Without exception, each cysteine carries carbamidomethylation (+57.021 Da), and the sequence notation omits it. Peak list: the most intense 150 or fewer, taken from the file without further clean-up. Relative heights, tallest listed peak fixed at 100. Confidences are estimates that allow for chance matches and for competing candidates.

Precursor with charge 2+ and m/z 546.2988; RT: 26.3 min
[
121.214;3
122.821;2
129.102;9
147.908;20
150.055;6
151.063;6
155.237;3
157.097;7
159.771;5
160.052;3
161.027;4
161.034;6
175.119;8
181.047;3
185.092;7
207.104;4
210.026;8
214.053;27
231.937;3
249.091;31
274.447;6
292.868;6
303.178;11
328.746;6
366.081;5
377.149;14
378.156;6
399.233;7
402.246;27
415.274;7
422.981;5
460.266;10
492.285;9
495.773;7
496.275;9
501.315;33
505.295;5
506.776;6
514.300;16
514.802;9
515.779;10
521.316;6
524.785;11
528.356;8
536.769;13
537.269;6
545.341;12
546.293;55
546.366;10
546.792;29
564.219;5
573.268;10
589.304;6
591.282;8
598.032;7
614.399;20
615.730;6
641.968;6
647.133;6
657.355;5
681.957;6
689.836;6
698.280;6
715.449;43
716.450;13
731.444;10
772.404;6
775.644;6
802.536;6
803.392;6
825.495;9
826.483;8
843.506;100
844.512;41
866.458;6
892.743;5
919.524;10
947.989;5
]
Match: TM(+15.99)QTIVVQR
Confidence: almost certain, 99%
PTMs: oxidation on M2 | Calculated monoisotopic mass: 1090.5805 Da | Bond coverage: 8 of 8 | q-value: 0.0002 | Precursor neutral mass: 1090.583 Da
Peaks accounted for: 175.119 y1; 185.092 b2-CH4SO; 249.091 b2; 303.178 y2; 377.149 b3; 402.246 y3; 495.773 y8++; 496.275 y8++ 13C; 501.315 y4; 514.300 prec-CH4SO++; 514.802 prec-CH4SO++ 13C; 573.268 b5-H2O; 591.282 b5; 614.399 y5; 715.449 y6; 716.450 y6 13C; 825.495 y7-H2O; 826.483 y7-NH3; 843.506 y7; 844.512 y7 13C

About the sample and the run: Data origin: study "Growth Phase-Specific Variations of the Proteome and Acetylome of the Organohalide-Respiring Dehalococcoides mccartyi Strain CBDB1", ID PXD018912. Organism of origin: Dehalococcoides mccartyi CBDB1. Urea lysis with freeze/thaw and sonication, DTT/IAA, trypsin digestion, C18 desalting; acetyl-lysine peptides enriched with PTMScan antibody beads; nanoLC C18 100 min gradient, Orbitrap Fusion or Q Exactive HF, HCD data-dependent acquisition. Sample details: strain: CBDB1; material: cells; medium: carbonate-buffered synthetic medium with acetate, hydrogen and 1,2,3-trichlorobenzene. Digestion: trypsin.